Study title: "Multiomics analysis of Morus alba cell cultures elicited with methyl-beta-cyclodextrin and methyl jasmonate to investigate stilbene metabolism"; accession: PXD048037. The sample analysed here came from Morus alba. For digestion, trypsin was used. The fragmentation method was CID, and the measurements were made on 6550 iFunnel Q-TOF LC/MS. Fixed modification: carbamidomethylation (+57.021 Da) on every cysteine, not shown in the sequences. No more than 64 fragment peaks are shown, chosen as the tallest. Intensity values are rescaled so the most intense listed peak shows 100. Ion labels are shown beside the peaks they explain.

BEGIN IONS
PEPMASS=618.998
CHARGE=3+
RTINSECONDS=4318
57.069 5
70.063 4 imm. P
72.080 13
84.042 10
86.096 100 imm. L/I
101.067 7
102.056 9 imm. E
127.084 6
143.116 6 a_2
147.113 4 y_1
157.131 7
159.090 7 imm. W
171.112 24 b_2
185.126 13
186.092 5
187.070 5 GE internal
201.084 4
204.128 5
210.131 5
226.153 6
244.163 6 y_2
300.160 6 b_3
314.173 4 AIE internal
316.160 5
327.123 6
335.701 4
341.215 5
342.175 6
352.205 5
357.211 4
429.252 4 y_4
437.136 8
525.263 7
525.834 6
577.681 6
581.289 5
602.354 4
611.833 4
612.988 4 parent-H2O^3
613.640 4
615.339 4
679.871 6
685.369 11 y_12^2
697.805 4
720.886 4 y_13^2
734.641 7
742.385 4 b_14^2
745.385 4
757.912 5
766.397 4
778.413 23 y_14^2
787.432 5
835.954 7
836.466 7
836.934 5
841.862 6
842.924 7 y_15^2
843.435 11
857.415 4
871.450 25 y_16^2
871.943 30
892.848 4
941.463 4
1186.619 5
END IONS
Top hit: LGES[Formyl]AAIEALKEWGQPK
Estimated probability: 45%
Also possible: LGES[Formyl]AAIEAIKEWGQPK, 45%